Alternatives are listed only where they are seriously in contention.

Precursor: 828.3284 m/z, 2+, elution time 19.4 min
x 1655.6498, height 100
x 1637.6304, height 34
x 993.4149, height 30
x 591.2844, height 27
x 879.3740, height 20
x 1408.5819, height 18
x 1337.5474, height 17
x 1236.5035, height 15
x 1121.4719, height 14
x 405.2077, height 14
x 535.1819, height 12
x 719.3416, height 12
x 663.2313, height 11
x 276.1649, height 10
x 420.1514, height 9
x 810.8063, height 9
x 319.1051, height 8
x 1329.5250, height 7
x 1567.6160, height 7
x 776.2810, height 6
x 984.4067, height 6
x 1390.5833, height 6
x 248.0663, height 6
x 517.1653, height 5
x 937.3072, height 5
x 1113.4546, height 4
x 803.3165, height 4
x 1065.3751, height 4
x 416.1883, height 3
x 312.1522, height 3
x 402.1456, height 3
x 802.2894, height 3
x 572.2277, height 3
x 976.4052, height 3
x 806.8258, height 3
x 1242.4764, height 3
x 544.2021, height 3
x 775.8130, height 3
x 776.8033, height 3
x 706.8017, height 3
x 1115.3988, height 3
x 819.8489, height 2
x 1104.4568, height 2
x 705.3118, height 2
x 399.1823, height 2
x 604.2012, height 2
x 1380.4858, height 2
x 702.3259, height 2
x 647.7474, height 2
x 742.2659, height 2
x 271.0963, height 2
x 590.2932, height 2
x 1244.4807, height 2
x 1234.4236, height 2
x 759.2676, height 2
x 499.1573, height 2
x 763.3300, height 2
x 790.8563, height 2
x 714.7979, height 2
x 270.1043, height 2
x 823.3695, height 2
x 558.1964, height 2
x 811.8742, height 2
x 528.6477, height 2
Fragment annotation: {"y2 +TR": 276.1649, "y3 +E": 405.2077, "y4 +W": 591.2844, "y5 +Q": 719.3416, "y6 +C[+57.0215]": 879.3740, "y7 +N": 993.4149, "y8 +Q": 1121.4719, "y9 +D": 1236.5035, "y10 +T": 1337.5474, "y11 +A": 1408.5819, "b2 +SC[+57.0215]": 248.0663, "b3 +A": 319.1051, "b4 +T": 420.1514, "b5 +D": 535.1819, "b6 +Q": 663.2313, "b8 +NC[+57.0215]": 937.3072, "b9 +Q": 1065.3751, "b11 +WE": 1380.4858, "y8-NH3": 1104.4568, "y11-H2O": 1390.5833, "b4-H2O": 402.1456, "b5-H2O": 517.1653, "b7-H2O": 759.2676, "b10-NH3": 1234.4236, "precursor": 1655.6498}
Assignment: SC[+57.0215]ATDQNC[+57.0215]QWETR
Chance of being right: 99%
Modifications: carbamidomethylation on C2 and carbamidomethylation on C8
Precursor mass error: -2.5 ppm
Share of listed intensity explained: 69%
Backbone bonds with an ion: 10 of 12
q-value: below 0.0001
Measured neutral mass: 1654.642 Da

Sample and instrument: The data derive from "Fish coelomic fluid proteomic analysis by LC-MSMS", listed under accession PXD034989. Whole fluids stacked on NuPAGE gel and in-gel trypsin digested; HPLC fractions digested in solution. nanoLC on Aurora C18 column with 120 min (fluids) or 40 min (fractions) gradient, timsTOF Pro PASEF DDA. Protein digestion was performed with trypsin. Instrument used: timsTOF Pro.